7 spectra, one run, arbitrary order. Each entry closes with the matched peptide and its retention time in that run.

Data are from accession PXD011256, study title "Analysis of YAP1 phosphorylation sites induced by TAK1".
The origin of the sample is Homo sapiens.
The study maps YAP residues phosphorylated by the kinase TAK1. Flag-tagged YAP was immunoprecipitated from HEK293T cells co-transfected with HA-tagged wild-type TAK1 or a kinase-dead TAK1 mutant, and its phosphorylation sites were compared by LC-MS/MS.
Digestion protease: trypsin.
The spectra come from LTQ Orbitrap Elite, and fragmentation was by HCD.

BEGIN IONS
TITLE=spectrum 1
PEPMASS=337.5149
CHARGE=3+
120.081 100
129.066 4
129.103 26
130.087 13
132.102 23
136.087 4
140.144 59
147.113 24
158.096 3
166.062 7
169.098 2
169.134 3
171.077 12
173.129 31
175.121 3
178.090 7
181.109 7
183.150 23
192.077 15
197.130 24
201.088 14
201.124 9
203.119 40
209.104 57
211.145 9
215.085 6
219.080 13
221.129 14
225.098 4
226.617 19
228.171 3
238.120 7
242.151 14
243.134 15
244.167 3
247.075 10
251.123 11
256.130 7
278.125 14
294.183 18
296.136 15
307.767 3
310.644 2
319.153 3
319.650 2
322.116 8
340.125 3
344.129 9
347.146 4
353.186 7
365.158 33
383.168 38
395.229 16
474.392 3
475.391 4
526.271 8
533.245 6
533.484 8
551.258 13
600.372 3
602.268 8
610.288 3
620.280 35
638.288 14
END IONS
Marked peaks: 132.10 (y1), 209.10 (b2), 296.14 (b3), 383.17 (b4), 551.26 (b6), 638.29 (b7), 319.65 (b7++), 242.15 (y2-H2O), 243.13 (y2-NH3), 278.13 (b3-H2O), 365.16 (b4-H2O), 533.25 (b6-H2O), 620.28 (b7-H2O), 310.64 (b7-H2O++), 181.11 (a2), 238.12 (int SPA-H2O), 256.13 (int SPA)
Candidates, best first:
* AHSSPASLQL	99%
RT: 33.0 min

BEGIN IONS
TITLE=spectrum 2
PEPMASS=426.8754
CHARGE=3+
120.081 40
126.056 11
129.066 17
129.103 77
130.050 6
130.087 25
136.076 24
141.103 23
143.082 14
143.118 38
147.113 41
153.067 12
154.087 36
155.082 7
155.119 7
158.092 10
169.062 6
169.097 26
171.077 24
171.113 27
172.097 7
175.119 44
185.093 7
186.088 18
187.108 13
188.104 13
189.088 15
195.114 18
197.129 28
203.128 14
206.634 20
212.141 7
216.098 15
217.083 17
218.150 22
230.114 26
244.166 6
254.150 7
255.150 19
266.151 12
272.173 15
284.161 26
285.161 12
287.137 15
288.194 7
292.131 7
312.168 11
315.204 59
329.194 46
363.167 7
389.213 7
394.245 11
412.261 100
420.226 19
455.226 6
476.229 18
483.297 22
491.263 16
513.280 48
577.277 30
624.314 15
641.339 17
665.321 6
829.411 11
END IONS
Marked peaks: 175.12 (y1), 272.17 (y2), 329.19 (y3), 476.23 (y4), 577.28 (y5), 171.11 (b2), 158.09 (y1-NH3), 312.17 (y3-NH3), 513.28 (y5-CH4SO), 641.34 (y6-CH4SO), 455.23 (b5-H2O), 143.12 (a2)
Candidates, best first:
* VANTSTQTM(+15.99)GPR	99%
RT: 5.8 min

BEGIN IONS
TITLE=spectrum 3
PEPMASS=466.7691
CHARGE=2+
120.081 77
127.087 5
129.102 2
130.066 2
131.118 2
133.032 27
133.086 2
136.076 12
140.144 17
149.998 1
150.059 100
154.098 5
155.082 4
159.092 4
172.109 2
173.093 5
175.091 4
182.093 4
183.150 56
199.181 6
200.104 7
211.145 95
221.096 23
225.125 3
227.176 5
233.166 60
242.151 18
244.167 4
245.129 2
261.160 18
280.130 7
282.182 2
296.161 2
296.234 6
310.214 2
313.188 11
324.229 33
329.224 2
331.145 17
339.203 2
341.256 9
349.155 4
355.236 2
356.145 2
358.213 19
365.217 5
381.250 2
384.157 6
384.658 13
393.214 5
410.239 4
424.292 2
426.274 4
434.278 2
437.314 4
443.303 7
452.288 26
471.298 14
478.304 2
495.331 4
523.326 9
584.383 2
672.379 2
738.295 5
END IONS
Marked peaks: 150.06 (y1), 221.10 (y2), 349.16 (y3), 672.38 (y6), 261.16 (b2), 358.21 (b3), 471.30 (b4), 584.38 (b5), 331.15 (y3-H2O), 233.17 (a2), 443.30 (a4), 313.19 (int IQA), 324.23 (int PLI), 355.24 (int LIQ), 426.27 (int LIQA), 452.29 (int PLIQ), 523.33 (int PLIQA), 120.08 (F immonium)
Candidates, best first:
* LFPLIQAM	98%
RT: 69.4 min

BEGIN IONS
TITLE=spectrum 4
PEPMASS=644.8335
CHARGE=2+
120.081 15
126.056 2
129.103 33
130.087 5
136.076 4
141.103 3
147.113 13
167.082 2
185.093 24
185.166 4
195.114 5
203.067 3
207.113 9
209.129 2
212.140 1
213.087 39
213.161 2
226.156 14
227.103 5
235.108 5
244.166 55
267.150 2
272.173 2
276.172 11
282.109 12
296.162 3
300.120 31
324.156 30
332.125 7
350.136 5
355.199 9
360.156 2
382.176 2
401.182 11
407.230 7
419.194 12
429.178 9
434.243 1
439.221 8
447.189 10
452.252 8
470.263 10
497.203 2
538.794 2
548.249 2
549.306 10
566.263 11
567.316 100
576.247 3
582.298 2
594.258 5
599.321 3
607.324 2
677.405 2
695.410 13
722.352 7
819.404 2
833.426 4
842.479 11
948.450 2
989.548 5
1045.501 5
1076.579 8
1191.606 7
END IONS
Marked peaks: 147.11 (y1), 244.17 (y2), 470.26 (y4), 567.32 (y5), 695.41 (y6), 842.48 (y7), 989.55 (y8), 1076.58 (y9), 538.79 (y9++), 1191.61 (y10), 213.09 (b2), 300.12 (b3), 447.19 (b4), 594.26 (b5), 722.35 (b6), 819.40 (b7), 1045.50 (b9), 129.10 (y1-H2O), 130.09 (y1-NH3), 226.16 (y2-H2O), 355.20 (y3-H2O), 452.25 (y4-H2O), 549.31 (y5-H2O), 677.41 (y6-H2O), 282.11 (b3-H2O), 429.18 (b4-H2O), 576.25 (b5-H2O), 185.09 (a2), 419.19 (a4), 566.26 (a5), 195.11 (int PP), 203.07 (int DS), 207.11 (int SF-CO), 227.10 (int PE), 235.11 (int SF), 276.17 (int FK), 324.16 (int PPE), 332.13 (int DSF-H2O), 350.14 (int DSF), 382.18 (int SFF), 497.20 (int DSFF), 120.08 (F immonium)
Candidates, best first:
* PDSFFKPPEPK	99%
RT: 44.9 min

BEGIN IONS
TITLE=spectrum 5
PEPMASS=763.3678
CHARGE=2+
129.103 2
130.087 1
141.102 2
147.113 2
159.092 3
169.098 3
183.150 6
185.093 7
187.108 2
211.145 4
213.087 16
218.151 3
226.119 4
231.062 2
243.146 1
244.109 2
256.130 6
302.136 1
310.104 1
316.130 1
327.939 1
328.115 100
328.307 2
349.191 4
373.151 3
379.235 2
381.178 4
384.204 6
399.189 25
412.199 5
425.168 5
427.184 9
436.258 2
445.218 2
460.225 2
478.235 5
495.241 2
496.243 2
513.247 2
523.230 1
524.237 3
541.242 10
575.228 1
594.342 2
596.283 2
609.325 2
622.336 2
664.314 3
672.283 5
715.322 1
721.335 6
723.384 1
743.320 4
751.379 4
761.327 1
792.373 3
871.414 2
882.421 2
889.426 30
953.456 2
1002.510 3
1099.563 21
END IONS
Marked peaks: 147.11 (y1), 218.15 (y2), 349.19 (y3), 478.24 (y4), 664.31 (y5), 721.34 (y6), 792.37 (y7), 889.43 (y8), 445.22 (y8++), 1002.51 (y9), 1099.56 (y10), 213.09 (b2), 328.12 (b3), 427.18 (b4), 524.24 (b5), 129.10 (y1-H2O), 130.09 (y1-NH3), 460.23 (y4-H2O), 871.41 (y8-H2O), 310.10 (b3-H2O), 185.09 (a2), 399.19 (a4), 496.24 (a5), 141.10 (int PA-CO), 169.10 (int PA), 183.15 (int PL-CO), 211.15 (int PL), 226.12 (int PAG), 231.06 (int DD), 244.11 (int GW), 316.13 (int WE), 373.15 (int GWE), 379.24 (int PLPA), 412.20 (int PAGW), 436.26 (int PLPAG), 541.24 (int PAGWE), 622.34 (int PLPAGW), 672.28 (int PAGWEM), 159.09 (W immonium)
Candidates, best first:
* PDDVPLPAGWEMAK	90%
RT: 65.1 min

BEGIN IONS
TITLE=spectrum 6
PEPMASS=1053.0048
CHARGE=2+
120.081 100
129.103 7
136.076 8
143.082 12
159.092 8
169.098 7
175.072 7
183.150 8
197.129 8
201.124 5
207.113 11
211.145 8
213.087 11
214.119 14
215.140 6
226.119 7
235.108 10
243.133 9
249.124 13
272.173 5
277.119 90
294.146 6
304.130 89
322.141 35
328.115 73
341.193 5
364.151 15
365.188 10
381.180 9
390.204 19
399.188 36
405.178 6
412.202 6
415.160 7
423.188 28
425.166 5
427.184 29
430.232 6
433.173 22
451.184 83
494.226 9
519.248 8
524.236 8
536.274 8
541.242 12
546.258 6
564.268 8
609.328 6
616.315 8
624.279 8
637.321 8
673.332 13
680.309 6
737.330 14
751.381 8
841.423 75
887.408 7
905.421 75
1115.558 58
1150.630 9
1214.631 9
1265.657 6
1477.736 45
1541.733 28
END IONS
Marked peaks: 365.19 (y3), 494.23 (y4), 680.31 (y5), 737.33 (y6), 905.42 (y8), 1115.56 (y10), 1214.63 (y11), 1541.73 (y14), 175.07 (b2), 322.14 (b3), 451.18 (b4), 564.27 (b5), 129.10 (y1-H2O), 201.12 (y2-NH3), 430.23 (y4-CH4SO), 616.32 (y5-CH4SO), 673.33 (y6-CH4SO), 841.42 (y8-CH4SO), 887.41 (y8-H2O), 1150.63 (y11-CH4SO), 1265.66 (y12-CH4SO), 1477.74 (y14-CH4SO), 304.13 (b3-H2O), 433.17 (b4-H2O), 546.26 (b5-H2O), 294.15 (a3), 423.19 (a4), 536.27 (a5), 169.10 (int PA), 183.15 (int IP-CO), 197.13 (int VP), 207.11 (int SF-CO), 211.15 (int IP), 213.09 (int PD), 215.14 (int EI-CO), 226.12 (int PAG), 235.11 (int SF), 243.13 (int EI), 249.12 (int FE-CO), 277.12 (int FE), 328.12 (int PDD), 364.15 (int SFE), 390.20 (int FEI), 412.20 (int PAGW), 427.18 (int PDDV), 524.24 (int PDDVP), 541.24 (int PAGWE), 637.32 (int PDDVPL), 120.08 (F immonium), 159.09 (W immonium)
Candidates, best first:
* SSFEIPDDVPLPAGWEM(+15.99)AK	99%
RT: 63.7 min

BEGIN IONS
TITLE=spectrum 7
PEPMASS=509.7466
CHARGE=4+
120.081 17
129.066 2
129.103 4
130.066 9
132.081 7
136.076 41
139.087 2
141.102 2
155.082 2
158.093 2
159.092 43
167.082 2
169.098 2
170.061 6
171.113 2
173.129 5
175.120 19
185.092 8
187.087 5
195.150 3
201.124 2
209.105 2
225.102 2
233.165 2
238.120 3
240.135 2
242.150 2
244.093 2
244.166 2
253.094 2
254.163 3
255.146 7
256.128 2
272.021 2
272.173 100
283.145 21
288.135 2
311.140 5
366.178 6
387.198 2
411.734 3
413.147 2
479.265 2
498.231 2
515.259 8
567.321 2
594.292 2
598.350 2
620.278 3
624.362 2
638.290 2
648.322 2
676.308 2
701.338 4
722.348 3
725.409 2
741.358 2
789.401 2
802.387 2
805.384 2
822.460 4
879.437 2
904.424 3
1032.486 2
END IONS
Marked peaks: 175.12 (y1), 272.17 (y2), 387.20 (y3), 515.26 (y4), 701.34 (y5), 802.39 (y6), 311.14 (b2), 676.31 (b5), 789.40 (b6), 904.42 (b7), 1032.49 (b8), 158.09 (y1-NH3), 254.16 (y2-H2O), 255.15 (y2-NH3), 498.23 (y4-NH3), 283.15 (a2), 244.09 (int DQ), 253.09 (int N(+0.98)H), 288.14 (int TW), 366.18 (int LN(+0.98)H), 479.27 (int LN(+0.98)HI), 120.08 (F immonium), 136.08 (Y immonium), 159.09 (W immonium)
Candidates, best first:
* YFLN(+0.98)HIDQTTTWQDPR	95%
RT: 53.8 min